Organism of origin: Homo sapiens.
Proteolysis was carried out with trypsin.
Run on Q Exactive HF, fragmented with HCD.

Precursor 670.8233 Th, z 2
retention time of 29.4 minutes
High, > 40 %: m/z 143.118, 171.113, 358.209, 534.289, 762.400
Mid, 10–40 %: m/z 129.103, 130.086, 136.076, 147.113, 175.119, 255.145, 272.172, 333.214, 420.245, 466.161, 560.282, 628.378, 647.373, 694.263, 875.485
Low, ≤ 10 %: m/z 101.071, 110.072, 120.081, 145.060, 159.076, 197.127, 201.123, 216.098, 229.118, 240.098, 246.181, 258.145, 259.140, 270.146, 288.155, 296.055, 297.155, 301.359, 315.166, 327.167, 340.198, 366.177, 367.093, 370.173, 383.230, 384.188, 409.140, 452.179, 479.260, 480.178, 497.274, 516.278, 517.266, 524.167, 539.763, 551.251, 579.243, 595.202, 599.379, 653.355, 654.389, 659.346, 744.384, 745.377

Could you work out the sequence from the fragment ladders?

The neutral mass is 1339.632 Da for the 2+ precursor at m/z 670.8233.

y ladder as read from the C-terminus, with water plus a proton (19.018) as the base:
y1 147.113: +128.095 = K
y2 246.181: +99.068 = V
y3 333.214: +87.033 = S
y4 420.245: +87.031 = S
y5 534.289: +114.044 = N
y6 647.373: +113.084 = L/I
y7 762.400: +115.027 = D
y8 875.485: +113.085 = L/I
How far from the last y ion to MH+? 465.15 = an open gap

The b series is read from the N-terminus and starts from a proton (1.007):
b2 171.113: +170.106 = a gap that could be A + V, or G + L/I
b3 258.145: +87.032 = S
b4 315.166: +57.021 = G
b5 466.161: +150.995 = C(+47.98)
b6 579.243: +113.082 = L/I

Reading, N- to C-terminus: <gap 170.106>SGC[+47.9847]LDLNSSVK (unresolved stretches are given as masses). Any L could be I.

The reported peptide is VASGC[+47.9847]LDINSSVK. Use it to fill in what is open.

170.106 = VA (calculated 170.106)
Total: 1339.629 Da calculated, 1339.632 Da from the precursor.

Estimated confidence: 90%
Fragment ions: y7 762.40 | y5 534.29 | b2 171.11 | a2 143.12 | y4 420.25 | y8 875.49 | y6 647.37 | y1 147.11 | y1-H2O 129.10 | b5 466.16 | y3 333.21 | y1-NH3 130.09 | y5-NH3 517.27 | b3 258.15 | b6 579.24 | y2 246.18 | b4-H2O 297.16 | y7-NH3 745.38 | b4 315.17 | int. ASGC[+47.9847] 367.09 | int. LD-CO 201.12 | int. LD 229.12 | a6 551.25 | y7-H2O 744.38 | int. SG 145.06 | int. SGC[+47.9847]L 409.14 | int. AS 159.08 | int. ASG 216.10 | int. SGC[+47.9847] 296.06 | y5-H2O 516.28